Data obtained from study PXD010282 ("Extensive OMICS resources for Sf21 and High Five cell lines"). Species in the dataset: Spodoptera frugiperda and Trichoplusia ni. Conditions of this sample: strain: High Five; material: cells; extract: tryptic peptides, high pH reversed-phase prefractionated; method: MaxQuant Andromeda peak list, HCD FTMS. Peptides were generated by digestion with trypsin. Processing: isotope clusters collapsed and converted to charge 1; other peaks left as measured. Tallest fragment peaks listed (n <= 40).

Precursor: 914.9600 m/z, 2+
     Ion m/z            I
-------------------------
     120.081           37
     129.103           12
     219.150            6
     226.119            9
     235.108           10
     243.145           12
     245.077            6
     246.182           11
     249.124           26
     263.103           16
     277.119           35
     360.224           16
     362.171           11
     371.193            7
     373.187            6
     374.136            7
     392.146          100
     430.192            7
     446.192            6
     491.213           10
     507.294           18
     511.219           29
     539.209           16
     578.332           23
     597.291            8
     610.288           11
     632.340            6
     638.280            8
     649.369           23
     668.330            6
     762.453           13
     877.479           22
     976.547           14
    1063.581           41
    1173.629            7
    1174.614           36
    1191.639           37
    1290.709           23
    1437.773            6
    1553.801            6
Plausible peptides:
- FEDFVQSVDIAAFNKV	0.99
Calculated monoisotopic mass: 1827.9043 Da; Backbone bonds with an ion: 13 of 15; Protein match: Probable elongation factor 1-delta isoform X1 (LOC113496314, A0A7E5VSF0); Protein positions: 256-271; Observed mass: 1827.905 Da; Order not fixed by the main ion series: F1-E2, K15-V16
Annotation:
mz,ion
392.146,b3
1063.581,y10
1191.639,y11
120.081,Imm-F
1174.614,y11-NH3
277.119,b2
511.219,a4
249.124,a2
578.332,y5
1290.709,y12
649.369,y6
877.479,y8
507.294,y4
539.209,b4
263.103,int DF
360.224,y3
976.547,y9
762.453,y7
243.145,int NK
610.288,a5
362.171,int DFV
246.182,y2
235.108,int DF-CO
491.213,int EDFV
638.280,b5
371.193,int DIAA
374.136,b3-H2O
430.192,int QSVD
1173.629,y11-H2O
1437.773,y13
632.340,y6-NH3
245.077,int ED